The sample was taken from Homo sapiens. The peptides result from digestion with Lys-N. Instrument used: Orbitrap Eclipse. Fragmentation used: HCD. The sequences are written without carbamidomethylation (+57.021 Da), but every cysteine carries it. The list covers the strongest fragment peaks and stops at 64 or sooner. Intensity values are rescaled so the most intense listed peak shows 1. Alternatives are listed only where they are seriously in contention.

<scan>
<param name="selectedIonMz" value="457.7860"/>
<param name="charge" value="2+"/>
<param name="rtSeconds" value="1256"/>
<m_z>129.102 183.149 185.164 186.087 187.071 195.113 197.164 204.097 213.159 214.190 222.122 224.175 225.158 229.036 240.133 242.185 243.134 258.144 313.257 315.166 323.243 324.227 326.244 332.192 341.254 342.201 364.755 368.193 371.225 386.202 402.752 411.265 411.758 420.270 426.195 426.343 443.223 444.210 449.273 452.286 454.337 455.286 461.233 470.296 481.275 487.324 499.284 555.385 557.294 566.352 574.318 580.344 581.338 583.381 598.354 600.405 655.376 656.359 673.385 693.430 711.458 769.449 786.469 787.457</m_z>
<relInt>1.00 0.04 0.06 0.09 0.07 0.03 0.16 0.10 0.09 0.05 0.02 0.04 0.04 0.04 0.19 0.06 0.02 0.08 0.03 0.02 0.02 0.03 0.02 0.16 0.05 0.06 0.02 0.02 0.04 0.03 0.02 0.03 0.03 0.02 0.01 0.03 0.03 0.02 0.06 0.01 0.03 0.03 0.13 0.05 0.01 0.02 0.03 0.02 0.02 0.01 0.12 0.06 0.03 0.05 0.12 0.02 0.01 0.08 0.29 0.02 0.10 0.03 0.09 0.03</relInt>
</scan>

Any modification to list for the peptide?
No, there is none to report.

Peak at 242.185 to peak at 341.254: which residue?
Gap 99.069: valine (V), residue mass 99.068.

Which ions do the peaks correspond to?
y6 at 673.385, y3 at 332.192, y4 at 461.233, y5 at 574.318, y2 at 204.097, y2-H2O at 186.087, y7 at 786.469, y6-NH3 at 656.359, y2-NH3 at 187.071, precursor-NH3^2+ at 449.273, b2 at 242.185, int. VIE at 342.201, b3 at 341.254, b5 at 583.381, a2 at 214.190, int. VIEK at 470.296, b2-NH3 at 225.158, b2-H2O at 224.175, int. IEK at 371.225, int. IEKQ at 499.284, a3 at 313.257, y4-H2O at 443.223, y7-NH3 at 769.449, b7-H2O^2+ at 411.265, b4 at 454.337, int. EKQ at 386.202, a4 at 426.343, b3-NH3 at 324.227, b7-NH3^2+ at 411.758, int. IVIE at 455.286, int. IVI at 326.244, b3-H2O at 323.243, y5-NH3 at 557.294, y4-NH3 at 444.210, b7^2+ at 420.270, y3-NH3 at 315.166, a5 at 555.385, int. EKQ-H2O at 368.193, b5-NH3 at 566.352, y6-H2O at 655.376

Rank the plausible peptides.
* KIVIEKQG, 99%

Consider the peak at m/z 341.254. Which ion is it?
mz=341.254; ion=b3; description=the first 3 residues (KIV), charge 1+

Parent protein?
AP-2 complex subunit mu (AP2M1, Q96CW1), residues 219 to 226.

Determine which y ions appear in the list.
y2, y3, y4, y5, y6 and y7.

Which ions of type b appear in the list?
b2, b3, b4, b5 and b7.